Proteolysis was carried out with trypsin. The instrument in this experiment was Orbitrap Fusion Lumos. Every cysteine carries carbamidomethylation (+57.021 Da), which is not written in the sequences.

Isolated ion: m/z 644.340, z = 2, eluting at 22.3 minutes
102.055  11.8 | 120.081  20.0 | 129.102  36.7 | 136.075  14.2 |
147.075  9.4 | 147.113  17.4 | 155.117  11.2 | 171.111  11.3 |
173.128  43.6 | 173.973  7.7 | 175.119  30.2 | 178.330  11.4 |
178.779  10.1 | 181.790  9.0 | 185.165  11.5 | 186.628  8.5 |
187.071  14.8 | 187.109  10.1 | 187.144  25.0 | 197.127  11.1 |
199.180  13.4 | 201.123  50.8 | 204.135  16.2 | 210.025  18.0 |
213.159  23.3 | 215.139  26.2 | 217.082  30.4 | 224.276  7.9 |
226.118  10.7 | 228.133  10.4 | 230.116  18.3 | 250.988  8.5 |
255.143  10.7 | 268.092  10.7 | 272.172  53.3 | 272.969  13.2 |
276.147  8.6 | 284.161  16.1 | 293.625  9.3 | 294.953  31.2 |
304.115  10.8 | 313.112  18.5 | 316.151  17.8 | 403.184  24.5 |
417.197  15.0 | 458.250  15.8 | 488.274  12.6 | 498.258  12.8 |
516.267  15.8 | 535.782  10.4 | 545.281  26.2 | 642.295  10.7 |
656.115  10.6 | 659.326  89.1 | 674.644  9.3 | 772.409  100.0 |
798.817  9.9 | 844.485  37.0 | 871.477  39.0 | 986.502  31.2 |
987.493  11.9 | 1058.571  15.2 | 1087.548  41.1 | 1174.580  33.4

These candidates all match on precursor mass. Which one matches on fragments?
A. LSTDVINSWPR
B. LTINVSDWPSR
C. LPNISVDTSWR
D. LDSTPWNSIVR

Selected: A, LSTDVINSWPR.

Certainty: 99%
Identified fragments:
175.12  y1
272.17  y2
458.25  y3
545.28  y4
659.33  y5
772.41  y6
871.48  y7
986.50  y8
1087.55  y9
1174.58  y10
201.12  b2
417.20  b4
516.27  b5
255.14  y2-17
642.30  y5-17
284.16  b3-18
498.26  b5-18
173.13  a2
488.27  a5
185.17  int VI-28
213.16  int VI
217.08  int TD
228.13  int IN
304.12  int STD
316.15  int TDV
403.18  int STDV